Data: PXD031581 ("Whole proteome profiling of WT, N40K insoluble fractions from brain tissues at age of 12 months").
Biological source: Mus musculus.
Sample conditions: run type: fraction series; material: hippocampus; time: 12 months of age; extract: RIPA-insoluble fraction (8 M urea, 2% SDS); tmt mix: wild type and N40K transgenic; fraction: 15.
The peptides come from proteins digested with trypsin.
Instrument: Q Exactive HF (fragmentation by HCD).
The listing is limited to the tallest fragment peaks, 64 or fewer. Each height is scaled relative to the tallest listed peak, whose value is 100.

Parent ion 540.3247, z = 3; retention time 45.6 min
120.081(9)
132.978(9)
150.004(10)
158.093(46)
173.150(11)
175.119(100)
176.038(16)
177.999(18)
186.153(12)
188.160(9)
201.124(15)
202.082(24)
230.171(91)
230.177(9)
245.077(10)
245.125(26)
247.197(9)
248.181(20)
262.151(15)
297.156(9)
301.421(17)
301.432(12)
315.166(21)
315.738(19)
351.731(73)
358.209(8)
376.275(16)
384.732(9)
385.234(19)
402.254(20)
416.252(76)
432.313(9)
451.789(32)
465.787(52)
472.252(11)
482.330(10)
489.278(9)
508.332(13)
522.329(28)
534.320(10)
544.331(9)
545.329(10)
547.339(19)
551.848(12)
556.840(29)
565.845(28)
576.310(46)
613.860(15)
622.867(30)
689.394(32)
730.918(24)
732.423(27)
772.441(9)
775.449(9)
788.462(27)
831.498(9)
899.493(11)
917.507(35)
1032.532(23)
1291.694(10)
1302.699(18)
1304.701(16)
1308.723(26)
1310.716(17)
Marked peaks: 175.12 y(1), 230.17 tag ion, 416.25 b(3)(2+), 351.73 b(2)(2+), 465.79 b(4)(2+), 576.31 y(5), 158.09 y(1)-NH3, 917.51 y(8), 689.39 y(6), 622.87 b(7)(2+), 556.84 b(6)-H2O(2+), 565.85 b(6)(2+), 522.33 b(5)(2+), 788.46 y(7), 245.13 y(2)-NH3, 202.08 int(SN), 1032.53 y(9), 315.17 int(ISN), 201.12 int(IS), 262.15 y(2), 613.86 b(7)-H2O(2+), 899.49 y(8)-H2O, 472.25 y(4)-NH3, 534.32 prec-H2O(3+), 245.08 int(DE), 489.28 y(4), 297.16 int(ISN-H2O), 831.50 b(3), 358.21 y(3)-NH3
Peptide: [+229.1629]-K[+229.1629]DEVISNLSR [confident]
Error: +4.1 ppm | Matched intensity: 64% | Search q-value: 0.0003 | Source protein: Centrosomal protein POC5 (Poc5, Q9DBS8) | Protein's organism: Mus musculus | Order taken from the database: none